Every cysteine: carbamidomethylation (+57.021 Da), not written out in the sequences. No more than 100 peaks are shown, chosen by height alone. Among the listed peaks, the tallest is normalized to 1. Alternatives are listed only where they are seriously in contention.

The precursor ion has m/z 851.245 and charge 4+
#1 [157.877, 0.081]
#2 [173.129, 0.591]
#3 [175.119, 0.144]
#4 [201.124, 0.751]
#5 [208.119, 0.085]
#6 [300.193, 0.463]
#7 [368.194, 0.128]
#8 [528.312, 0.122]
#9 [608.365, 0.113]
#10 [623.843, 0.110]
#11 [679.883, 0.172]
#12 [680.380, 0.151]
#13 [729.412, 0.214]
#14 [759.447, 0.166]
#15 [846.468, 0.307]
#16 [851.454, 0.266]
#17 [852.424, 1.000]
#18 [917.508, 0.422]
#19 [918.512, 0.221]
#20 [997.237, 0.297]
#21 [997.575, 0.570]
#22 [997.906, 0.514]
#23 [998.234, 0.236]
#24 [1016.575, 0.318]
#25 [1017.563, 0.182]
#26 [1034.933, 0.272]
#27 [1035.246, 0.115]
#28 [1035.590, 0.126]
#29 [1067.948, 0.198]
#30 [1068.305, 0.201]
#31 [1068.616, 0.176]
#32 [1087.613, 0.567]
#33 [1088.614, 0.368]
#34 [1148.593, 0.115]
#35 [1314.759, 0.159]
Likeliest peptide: SLVLPVETFRATVFPLVFAVKAVASGSVEVIR (confidence 0.90)
Mods: none; Formula: C160H261N39O42; Calculated mass: 3400.9486 Da; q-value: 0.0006; Observed mass: 3400.951 Da
Explained peaks: 201.124 (b2); 173.129 (a2); 997.575 (y28^3 iso1); 1087.613 (y11); 997.906 (y28^3 iso2); 300.193 (b3); 917.508 (y9); 1088.614 (y11 iso1); 1016.575 (y10); 846.468 (y8); 997.237 (y28^3); 1034.933 (y29^3); 998.234 (y28^3 iso3); 918.512 (y9 iso1); 1067.948 (y30^3); 759.447 (y7); 175.119 (y1); 608.365 (y12^2)

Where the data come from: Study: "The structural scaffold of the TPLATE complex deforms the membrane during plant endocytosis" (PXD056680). Sample origin: Arabidopsis thaliana. The sample was digested using trypsin.